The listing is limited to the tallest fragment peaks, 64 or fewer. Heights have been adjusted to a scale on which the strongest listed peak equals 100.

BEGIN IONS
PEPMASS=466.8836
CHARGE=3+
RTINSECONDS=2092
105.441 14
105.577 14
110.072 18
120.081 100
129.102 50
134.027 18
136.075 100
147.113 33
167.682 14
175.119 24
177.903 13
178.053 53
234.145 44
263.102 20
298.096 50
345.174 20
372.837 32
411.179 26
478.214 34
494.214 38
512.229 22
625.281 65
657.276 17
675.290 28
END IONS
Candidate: C[Carbamidomethyl]HLTYVFDESK
Match confidence: 99%
Mods: carbamidomethylation on C1
Molecular formula: C62H91N15O20S
Calculated monoisotopic mass: 1397.6286 Da
Intensity explained: 78%
Bonds covered: 8 of 10
Measured neutral mass: 1397.629 Da
Residues whose order the peaks leave open: C1-H2, D8-E9
Assigned peaks:
147.113: y1
234.145: y2
478.214: y4
625.281: y5
298.096: b2
411.179: b3
512.229: b4
675.290: b5
129.102: y1-H2O
345.174: y3-H2O
494.214: b4-H2O
657.276: b5-H2O
263.102: int FD
110.072: imm H
120.081: imm F
136.075: imm Y

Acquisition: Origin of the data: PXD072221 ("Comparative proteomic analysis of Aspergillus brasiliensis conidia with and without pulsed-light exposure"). The biological material was derived from Aspergillus brasiliensis CBS 101740. Sample conditions: strain: CBS 101740; material: conidia; treatment: pulsed light; dose: 1.24 J/cm2. The proteins underwent trypsin digestion. Instrument: Q Exactive HF.